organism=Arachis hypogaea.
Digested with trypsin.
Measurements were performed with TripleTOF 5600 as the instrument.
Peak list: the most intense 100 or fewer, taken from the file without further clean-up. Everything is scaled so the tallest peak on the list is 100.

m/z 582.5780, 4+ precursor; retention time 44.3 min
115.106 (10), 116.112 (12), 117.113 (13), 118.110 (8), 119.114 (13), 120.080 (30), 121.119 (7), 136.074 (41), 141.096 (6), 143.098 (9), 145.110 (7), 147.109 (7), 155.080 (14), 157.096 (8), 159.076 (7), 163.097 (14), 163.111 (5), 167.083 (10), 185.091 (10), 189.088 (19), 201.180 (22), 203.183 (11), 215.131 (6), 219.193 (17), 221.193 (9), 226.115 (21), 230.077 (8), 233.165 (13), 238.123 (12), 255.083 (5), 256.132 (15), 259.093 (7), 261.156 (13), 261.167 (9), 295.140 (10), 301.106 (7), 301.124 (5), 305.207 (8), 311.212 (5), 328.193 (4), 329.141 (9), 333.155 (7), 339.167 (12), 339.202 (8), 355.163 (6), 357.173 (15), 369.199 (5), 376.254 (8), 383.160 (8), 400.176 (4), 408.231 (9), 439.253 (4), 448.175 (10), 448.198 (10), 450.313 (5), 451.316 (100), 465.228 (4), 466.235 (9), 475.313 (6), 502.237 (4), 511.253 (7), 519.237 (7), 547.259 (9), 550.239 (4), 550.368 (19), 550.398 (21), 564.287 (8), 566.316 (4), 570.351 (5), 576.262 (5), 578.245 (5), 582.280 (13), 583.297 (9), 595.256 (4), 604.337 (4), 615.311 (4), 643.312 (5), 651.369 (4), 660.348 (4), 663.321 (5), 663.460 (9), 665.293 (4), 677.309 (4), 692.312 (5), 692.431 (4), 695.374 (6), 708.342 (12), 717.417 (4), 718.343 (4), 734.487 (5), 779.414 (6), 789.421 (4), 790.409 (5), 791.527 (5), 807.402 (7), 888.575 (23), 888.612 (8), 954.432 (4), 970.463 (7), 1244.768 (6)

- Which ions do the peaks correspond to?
  115.11 is tag reporter, 116.11 is tag reporter, 117.11 is tag reporter, 118.11 is tag reporter, 119.11 is tag reporter, 121.12 is tag reporter, 136.07 is Y immonium, 233.17 is a2, 261.16 is b2, 333.16 is internal-FAN, 339.20 is internal-PGAL, 357.17 is internal-PSAT, 408.23 is b3, 451.32 is y1, 511.25 is internal-PSATPG, 663.46 is y3, 708.34 is b6, 791.53 is y5, 807.40 is b7, 888.58 is y6, 970.46 is b8, 1244.77 is y10

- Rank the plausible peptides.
  IFFANDVYLPSATPGALVK[iTRAQ8plex]
Confidence: very high

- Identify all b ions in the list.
  b2, b3, b6, b7 and b8.

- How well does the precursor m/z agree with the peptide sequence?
  Against the calculated m/z of 582.5793, the error is -2.2 ppm.

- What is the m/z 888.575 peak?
  m/z 888.575, ion y6, the last 6 residues (PGALVK), charge 1+.